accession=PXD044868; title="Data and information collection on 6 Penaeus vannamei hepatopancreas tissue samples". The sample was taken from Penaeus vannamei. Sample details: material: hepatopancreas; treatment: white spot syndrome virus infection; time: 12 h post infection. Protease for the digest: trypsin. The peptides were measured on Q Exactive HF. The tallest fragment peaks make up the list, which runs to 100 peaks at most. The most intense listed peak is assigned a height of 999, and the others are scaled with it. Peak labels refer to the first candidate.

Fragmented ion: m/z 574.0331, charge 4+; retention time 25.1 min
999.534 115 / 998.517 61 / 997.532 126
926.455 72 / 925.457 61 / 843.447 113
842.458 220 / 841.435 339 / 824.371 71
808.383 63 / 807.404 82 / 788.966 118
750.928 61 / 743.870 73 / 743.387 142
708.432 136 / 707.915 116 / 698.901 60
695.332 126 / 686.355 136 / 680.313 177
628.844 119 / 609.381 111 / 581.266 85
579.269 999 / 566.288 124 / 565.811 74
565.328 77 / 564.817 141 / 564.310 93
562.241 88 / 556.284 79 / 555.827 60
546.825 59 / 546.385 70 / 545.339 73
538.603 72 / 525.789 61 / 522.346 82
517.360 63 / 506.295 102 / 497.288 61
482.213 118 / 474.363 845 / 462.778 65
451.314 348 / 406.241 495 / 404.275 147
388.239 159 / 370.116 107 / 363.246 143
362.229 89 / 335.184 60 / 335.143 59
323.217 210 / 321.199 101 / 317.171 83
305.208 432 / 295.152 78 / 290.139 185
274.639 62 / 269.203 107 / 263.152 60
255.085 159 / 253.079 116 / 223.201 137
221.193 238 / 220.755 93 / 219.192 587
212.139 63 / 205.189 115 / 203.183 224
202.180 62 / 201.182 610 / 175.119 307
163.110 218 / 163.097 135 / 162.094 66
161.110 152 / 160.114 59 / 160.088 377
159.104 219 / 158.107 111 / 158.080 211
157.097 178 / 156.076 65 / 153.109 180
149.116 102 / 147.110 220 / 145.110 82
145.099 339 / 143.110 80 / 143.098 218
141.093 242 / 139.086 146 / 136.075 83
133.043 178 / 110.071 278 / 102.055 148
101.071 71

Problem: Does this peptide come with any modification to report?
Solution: Modified: yes (an iTRAQ 8-plex tag on the N-terminus, carbamidomethylation on C2, an iTRAQ 8-plex tag on K5 and carbamidomethylation on C12).

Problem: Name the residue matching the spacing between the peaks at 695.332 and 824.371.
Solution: They sit 129.039 apart, and that matches glutamate (E) (residue mass 129.043).

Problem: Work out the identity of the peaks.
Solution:
| m/z | ion |
|---|---|
| 175.119 | y1 |
| 335.143 | y2 |
| 482.213 | y3 |
| 579.269 | y4 |
| 290.139 | y4^2 |
| 680.313 | y5 |
| 808.383 | y6 |
| 566.288 | b2 |
| 695.332 | b3 |
| 824.371 | b4 |
| 628.844 | b5^2 |
| 686.355 | b6^2 |
| 743.387 | b7^2 |
| 807.404 | b8^2 |
| 562.241 | y4-17 |
| 101.071 | imm(Q) |
| 102.055 | imm(E) |
| 133.043 | imm(C(cam)) |

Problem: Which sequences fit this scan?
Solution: [+304.2054]-TC[+57.0215]EEK[+304.2054]DNQTPFC[+57.0215]R
Conf.: 99%

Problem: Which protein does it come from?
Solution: Uncharacterized protein (C7M84_013680, A0A3R7MKU8), residues 93 to 105.

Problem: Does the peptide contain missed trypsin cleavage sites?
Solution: 1 skipped, after K5.